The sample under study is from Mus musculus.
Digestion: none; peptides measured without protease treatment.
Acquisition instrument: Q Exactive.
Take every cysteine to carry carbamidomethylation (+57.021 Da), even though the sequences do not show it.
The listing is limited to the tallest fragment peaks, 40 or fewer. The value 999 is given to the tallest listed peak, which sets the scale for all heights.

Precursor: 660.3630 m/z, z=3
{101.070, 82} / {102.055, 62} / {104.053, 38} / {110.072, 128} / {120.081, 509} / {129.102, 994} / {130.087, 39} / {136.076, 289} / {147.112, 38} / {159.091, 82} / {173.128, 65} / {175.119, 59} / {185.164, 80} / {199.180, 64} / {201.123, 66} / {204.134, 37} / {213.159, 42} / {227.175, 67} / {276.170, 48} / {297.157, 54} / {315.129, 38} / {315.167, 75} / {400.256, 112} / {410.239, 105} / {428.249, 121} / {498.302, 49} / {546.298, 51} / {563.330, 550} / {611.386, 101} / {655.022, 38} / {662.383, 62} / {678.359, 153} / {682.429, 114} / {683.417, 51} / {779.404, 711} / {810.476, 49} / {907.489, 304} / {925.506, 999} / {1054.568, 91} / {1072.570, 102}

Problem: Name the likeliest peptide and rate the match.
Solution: LVREIAQDFKTDLRFQ (0.99)

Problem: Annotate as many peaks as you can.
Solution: {"immonium Q": 101.070, "immonium E": 102.055, "immonium F": 120.081, "a2": 185.164, "b2": 213.159, "internal-FK": 276.170, "internal-AQD": 315.129, "b4": 498.302, "y4-17": 546.298, "y4": 563.330, "b5": 611.386, "y5": 678.359, "b6": 682.429, "y6": 779.404, "b7": 810.476, "y7": 907.489, "b8": 925.506, "y8": 1054.568, "b9": 1072.570}

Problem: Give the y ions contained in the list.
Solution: y4, y5, y6, y7 and y8.

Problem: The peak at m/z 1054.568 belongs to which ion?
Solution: The signal at m/z 1054.568 is annotated y8: the last 8 residues (FKTDLRFQ), charge 1+.